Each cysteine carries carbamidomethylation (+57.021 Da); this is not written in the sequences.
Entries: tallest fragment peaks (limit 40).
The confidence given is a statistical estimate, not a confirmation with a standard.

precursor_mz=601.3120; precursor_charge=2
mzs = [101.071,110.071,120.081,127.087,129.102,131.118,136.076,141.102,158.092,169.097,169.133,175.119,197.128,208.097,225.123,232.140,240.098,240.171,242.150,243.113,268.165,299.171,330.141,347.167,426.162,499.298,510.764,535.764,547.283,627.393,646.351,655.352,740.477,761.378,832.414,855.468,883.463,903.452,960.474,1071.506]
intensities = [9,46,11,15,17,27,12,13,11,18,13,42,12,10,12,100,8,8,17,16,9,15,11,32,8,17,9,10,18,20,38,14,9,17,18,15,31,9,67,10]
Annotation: Imm-Q 101.071, y1-NH3 158.092, y1 175.119, b2-NH3 225.123, y2 232.140, b2 242.150, b3 299.171, y3-NH3 330.141, y3 347.167, y11-H2O++ 535.764, y5 547.283, y6 646.351, y7 761.378, y8 832.414, y9 903.452, y10 960.474, y11-NH3 1071.506
Best hit: IQGAADVTVN(deam)GR (0.99)
Elemental formula: C49H84N16O19
Calculated mass: 1200.6099 Da
Mass error: -0.3 ppm
Explained intensity: 55%
Neutral mass: 1200.609 Da
Order not shown by the fragments: I1-Q2, T8-V9

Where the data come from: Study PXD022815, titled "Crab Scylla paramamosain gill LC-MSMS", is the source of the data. The biological source of the sample is Scylla paramamosain. Digestion: trypsin. The peptide ions were fragmented by HCD; the mass spectrometer was Orbitrap Fusion Lumos.